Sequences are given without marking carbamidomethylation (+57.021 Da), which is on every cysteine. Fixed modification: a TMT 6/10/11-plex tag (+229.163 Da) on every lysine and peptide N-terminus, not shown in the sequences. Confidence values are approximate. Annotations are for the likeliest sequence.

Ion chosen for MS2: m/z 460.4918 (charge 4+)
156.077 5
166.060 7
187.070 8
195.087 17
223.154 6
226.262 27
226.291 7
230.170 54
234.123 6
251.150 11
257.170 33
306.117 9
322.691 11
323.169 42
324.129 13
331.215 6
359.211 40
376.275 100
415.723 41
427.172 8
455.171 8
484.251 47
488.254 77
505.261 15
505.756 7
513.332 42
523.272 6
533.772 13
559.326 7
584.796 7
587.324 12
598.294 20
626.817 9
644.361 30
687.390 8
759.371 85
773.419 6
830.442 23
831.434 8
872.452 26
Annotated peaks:
187.070 internal GE
195.087 internal HG
223.154 internal LH-CO
230.170 cleaved tag
251.150 internal LH
257.170 y2 2+
306.117 internal HGE-H2O
322.691 y3 2+
323.169 y6 3+
324.129 internal HGE
331.215 a1
359.211 b1
376.275 y1
415.723 y5 2+
455.171 internal HGEM
484.251 y6 2+
488.254 b2
505.261 b7 2+
513.332 y2
533.772 b8 2+
559.326 a3
587.324 b3
598.294 b9 2+
626.817 y9 2+
759.371 b5
773.419 y4
830.442 y5
872.452 b6
First choice: EEVGDLHGEMHK - 99%
Formula: C73[13C]8H129N19[15N]2O25S; Theoretical neutral mass: 1837.9398 Da; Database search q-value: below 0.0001; From protein: Isoform 2 of Centrosomal protein of 170 kDa (CEP170, Q5SW79-2); Precursor neutral mass: 1837.938 Da; Residues whose order the peaks leave open: G4-D5

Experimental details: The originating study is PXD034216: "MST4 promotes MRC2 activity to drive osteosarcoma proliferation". The sample material stems from Homo sapiens. Conditions of this sample: strain: SaOS-2; material: osteosarcoma cells; tmt mix: MST4 overexpression and empty vector control, three replicates each. Digestion enzyme: trypsin. For these measurements the instrument was Orbitrap Fusion and fragmentation was done by HCD.